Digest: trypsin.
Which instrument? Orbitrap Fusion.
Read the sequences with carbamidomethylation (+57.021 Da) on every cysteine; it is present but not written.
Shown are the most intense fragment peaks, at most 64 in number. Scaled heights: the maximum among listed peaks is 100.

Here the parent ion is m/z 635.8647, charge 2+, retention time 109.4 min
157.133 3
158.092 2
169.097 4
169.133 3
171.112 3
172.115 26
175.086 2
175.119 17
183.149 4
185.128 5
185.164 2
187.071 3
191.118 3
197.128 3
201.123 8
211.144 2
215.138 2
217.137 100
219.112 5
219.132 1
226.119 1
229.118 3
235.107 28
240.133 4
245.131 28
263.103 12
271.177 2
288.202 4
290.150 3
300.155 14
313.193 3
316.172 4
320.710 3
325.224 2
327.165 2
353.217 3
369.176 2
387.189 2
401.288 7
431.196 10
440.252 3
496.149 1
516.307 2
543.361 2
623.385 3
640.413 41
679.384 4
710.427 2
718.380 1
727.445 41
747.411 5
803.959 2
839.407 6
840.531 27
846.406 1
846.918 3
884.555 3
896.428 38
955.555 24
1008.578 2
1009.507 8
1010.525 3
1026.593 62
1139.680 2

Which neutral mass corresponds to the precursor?
Using (m/z − 1.00728) × 2, the mass is 1269.715 Da.

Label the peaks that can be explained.
y1 +R at 175.119; y2 +L at 288.202; y3 +I at 401.288; y5 +AA at 543.361; y6 +P at 640.413; y6++ at 320.710; y7 +S at 727.445; y8 +L at 840.531; y9 +D at 955.555; y10 +A at 1026.593; y11 +I at 1139.680; b2 +MI at 245.131; b3 +A at 316.172; b4 +D at 431.196; y1-NH3 at 158.092; y2-NH3 at 271.177; y6-NH3 at 623.385; y10-H2O at 1008.578; a2 at 217.137; internal IA-CO at 157.133; internal PA at 169.097; internal IA at 185.128; internal AD at 187.071; internal LS at 201.123; internal DL at 229.118; internal PAA at 240.133; internal IAD at 300.155; internal SPAA at 327.165; internal PAAI at 353.217; internal ADLS at 387.189

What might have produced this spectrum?
MIADLSPAAILR, confident, 99%

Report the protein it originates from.
Benzoate-coenzyme A ligase, putative (SPO2069, Q5LRQ6, Ruegeria pomeroyi), residues 113 to 124.